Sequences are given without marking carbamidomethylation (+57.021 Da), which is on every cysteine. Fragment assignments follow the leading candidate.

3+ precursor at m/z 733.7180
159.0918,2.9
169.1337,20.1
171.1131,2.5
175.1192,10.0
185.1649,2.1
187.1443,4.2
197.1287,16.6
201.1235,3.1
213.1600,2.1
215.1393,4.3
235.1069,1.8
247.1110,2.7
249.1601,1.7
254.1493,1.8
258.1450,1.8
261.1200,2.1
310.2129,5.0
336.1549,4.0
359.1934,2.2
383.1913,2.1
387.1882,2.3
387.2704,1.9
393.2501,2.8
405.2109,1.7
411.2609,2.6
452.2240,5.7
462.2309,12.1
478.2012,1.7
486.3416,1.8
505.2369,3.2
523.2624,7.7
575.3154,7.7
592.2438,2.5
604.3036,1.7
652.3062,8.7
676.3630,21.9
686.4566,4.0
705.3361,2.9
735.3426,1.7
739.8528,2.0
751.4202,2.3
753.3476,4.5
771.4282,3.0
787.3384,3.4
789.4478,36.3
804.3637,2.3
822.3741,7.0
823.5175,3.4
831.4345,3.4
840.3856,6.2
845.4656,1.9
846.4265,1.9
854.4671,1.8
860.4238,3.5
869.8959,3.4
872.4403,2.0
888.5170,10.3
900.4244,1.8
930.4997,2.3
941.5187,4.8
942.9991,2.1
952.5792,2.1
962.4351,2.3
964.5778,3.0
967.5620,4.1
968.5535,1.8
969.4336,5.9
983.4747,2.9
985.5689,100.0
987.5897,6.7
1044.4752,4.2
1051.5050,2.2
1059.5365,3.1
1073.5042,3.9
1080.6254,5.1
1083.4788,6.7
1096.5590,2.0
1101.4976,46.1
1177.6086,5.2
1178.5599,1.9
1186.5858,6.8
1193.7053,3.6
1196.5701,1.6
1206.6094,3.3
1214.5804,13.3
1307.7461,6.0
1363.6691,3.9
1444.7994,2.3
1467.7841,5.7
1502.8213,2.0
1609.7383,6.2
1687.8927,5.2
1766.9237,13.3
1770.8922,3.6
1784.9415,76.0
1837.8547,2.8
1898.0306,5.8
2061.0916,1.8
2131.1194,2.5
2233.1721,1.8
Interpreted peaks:
169.13 → int(PV-CO)
171.11 → int(GI)
175.12 → y1
185.16 → int(VL-CO)
187.14 → int(LT-CO)
197.13 → int(PV)
201.12 → int(TV)
213.16 → int(VL)
215.14 → int(LT)
235.11 → int(SF)
310.21 → int(IPV)
336.15 → int(TSF)
405.21 → y3
411.26 → int(PVLT)
452.22 → b4
462.23 → y4
523.26 → b5
575.32 → y5
652.31 → b6
676.36 → y6
735.34 → b7-H2O
753.35 → b7
789.45 → y7
822.37 → b8-H2O
840.39 → b8
888.52 → y8
943.00 → y18^2
967.56 → y9-H2O
985.57 → y9
1044.48 → b10
1073.50 → a11
1083.48 → b11-H2O
1101.50 → b11
1186.59 → a12
1196.57 → b12-H2O
1214.58 → b12
Best match: NTVHAETSFGGIPVLTLGTER, probability 99%
Chemical formula: C96H155N27O32
Error: -0.4 ppm
Matched intensity: 59%
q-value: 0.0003
Organism: Streptomyces rimosus
Observed mass: 2198.132 Da

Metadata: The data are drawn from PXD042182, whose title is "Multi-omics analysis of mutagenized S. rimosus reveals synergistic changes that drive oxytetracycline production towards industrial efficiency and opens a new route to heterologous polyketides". Biological source: Streptomyces rimosus subsp. rimosus. Recorded for this sample: material: cells. Digested with trypsin. The instrument in this experiment was Q Exactive HF. Fragment m/z values are singly charged equivalents where a charge could be assigned, and as recorded otherwise.